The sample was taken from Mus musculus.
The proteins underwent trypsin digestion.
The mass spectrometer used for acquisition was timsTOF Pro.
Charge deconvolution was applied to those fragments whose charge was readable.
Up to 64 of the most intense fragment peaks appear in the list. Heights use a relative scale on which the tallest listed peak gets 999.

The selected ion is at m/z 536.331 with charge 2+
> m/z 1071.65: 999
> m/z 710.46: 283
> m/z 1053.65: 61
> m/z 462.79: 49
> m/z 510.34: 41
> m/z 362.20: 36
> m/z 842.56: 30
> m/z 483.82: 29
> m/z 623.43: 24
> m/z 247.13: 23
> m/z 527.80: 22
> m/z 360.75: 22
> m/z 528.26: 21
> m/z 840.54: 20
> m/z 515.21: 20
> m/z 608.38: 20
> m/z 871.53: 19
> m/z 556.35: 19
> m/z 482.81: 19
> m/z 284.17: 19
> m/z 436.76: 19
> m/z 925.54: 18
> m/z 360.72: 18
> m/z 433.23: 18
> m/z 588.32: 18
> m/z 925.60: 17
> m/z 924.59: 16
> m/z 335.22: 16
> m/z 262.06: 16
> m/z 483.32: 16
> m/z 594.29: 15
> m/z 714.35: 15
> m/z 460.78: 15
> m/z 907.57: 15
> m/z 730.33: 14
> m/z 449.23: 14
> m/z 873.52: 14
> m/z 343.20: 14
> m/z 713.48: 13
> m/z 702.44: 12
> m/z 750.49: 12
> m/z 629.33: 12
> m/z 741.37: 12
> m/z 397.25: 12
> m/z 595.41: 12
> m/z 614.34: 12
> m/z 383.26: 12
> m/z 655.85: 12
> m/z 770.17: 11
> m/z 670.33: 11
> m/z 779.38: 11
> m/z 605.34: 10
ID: FK[+86.0368]SLLLHK
Chance of being right: 90%
Elemental formula: C52H86N12O12
From protein: Two pore calcium channel protein 1 (Tpcn1, Q9EQJ0)
Protein positions: 332-339
Precursor neutral mass: 1070.647 Da
Residues whose order the peaks leave open: none
Peak identities: 284.17: y2 | 362.20: b2 | 397.25: y3 | 449.23: b3 | 462.79: y7²⁺ | 510.34: y4 | 623.43: y5 | 710.46: y6 | 907.57: y7-NH3 | 924.59: y7 | 925.54: b7 | 1071.65: parent